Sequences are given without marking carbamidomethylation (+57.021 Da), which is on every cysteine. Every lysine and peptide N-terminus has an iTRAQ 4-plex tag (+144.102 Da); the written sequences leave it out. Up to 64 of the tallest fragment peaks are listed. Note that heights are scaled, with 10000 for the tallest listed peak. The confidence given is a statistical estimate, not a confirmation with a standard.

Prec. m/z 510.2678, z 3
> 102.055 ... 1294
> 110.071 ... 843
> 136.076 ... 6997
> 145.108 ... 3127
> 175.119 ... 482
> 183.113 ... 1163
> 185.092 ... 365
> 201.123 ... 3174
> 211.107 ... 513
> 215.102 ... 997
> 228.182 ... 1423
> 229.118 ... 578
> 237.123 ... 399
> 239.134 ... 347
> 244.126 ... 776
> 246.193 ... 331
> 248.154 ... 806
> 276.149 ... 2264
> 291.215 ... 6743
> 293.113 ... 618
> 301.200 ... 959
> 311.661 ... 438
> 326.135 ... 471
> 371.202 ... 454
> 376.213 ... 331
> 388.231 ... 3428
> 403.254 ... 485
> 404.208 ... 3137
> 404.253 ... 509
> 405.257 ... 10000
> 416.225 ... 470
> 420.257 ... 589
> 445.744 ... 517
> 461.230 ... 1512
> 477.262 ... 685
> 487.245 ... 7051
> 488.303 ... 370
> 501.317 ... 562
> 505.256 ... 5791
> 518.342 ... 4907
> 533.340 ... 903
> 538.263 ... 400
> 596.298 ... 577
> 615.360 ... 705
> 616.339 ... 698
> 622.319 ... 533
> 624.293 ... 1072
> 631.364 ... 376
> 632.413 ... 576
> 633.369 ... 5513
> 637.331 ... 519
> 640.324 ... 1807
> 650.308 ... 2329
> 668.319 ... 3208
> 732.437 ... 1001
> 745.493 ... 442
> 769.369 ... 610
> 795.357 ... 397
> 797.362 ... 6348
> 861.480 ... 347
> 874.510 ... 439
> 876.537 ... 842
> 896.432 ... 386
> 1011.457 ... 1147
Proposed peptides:
* MQTYEVDLNK (very strong, 99%)
Modified residues: only the fixed ones; Calculated monoisotopic mass: 1527.7847 Da; Precursor error: -2.0 ppm; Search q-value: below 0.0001; Neutral mass: 1527.782 Da
Ion assignments: 102.055 E immonium, 136.076 Y immonium, 145.108 cleaved tag, 201.123 int. EV-CO, 211.107 int. EV-H2O, 215.102 int. VD, 229.118 int. EV, 248.154 a1, 276.149 b1, 291.215 y1, 293.113 int. YE, 376.213 a2, 388.231 y2-NH3, 404.208 b2, 405.257 y2, 477.262 a3, 487.245 b3-H2O, 501.317 y3-NH3, 505.256 b3, 518.342 y3, 615.360 y4-H2O, 616.339 y4-NH3, 633.369 y4, 640.324 a4, 650.308 b4-H2O, 668.319 b4, 732.437 y5, 769.369 a5, 797.362 b5, 861.480 y6, 896.432 b6, 1011.457 b7

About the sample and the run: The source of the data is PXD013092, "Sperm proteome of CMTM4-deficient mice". Sample: Mus musculus. Experimental condition: material: sperm; itraq mix: Cmtm4 knockout and wild type. The proteins were cleaved with trypsin. Note that the instrument was Q Exactive.